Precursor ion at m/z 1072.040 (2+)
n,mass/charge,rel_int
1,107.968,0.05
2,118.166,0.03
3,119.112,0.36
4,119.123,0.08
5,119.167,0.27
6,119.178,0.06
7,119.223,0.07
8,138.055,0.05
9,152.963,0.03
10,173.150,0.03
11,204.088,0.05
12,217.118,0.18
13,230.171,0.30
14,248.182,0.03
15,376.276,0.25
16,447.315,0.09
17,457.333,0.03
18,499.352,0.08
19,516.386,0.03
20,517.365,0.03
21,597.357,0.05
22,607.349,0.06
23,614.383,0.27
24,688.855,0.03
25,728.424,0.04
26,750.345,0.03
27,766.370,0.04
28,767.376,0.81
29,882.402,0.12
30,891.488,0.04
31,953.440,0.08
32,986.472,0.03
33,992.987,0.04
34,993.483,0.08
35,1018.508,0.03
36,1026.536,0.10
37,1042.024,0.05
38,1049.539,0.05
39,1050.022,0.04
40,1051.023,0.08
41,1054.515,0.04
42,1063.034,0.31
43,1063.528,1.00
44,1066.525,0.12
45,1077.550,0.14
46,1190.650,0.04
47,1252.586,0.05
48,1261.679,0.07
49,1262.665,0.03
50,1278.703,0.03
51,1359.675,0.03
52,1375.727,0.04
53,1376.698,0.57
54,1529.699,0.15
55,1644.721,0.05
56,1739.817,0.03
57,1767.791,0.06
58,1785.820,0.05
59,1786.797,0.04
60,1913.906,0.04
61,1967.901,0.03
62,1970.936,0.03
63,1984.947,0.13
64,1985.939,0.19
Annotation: 376.276 y1, 447.315 y2, 607.349 y3, 767.376 y4, 882.402 y5, 953.440 y6, 1066.525 y7, 1252.586 y9, 1529.699 y11, 1644.721 y12, 499.352 b2, 614.383 b3, 728.424 b4, 891.488 b5, 1077.550 b7, 1190.650 b8, 1261.679 b9, 1376.698 b10, 688.855 b10^2, 1767.791 b13, 750.345 y4-NH3, 597.357 b3-NH3, 1359.675 b10-NH3, 1739.817 a13, 1063.034 p-H2O^2, 1063.528 p-NH3^2, 230.171 cleaved tag
Suggested sequence: (tmt)-LRDNYGELADC(cam)C(cam)AK(tmt)
Match confidence: almost certain
Explained intensity: 65%; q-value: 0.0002; Protein: Albumin (Alb, P02770); Location: 104-117; Taxon: Rattus norvegicus; Measured neutral mass: 2142.065 Da

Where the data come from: The biological material was derived from Rattus norvegicus. Sample conditions: material: adenohypophysis; multiplexed conditions: negative control and GnRH (gonadorelin) treated. Proteolytic enzyme: trypsin. Acquisition details: instrument Q Exactive HF, fragmentation HCD.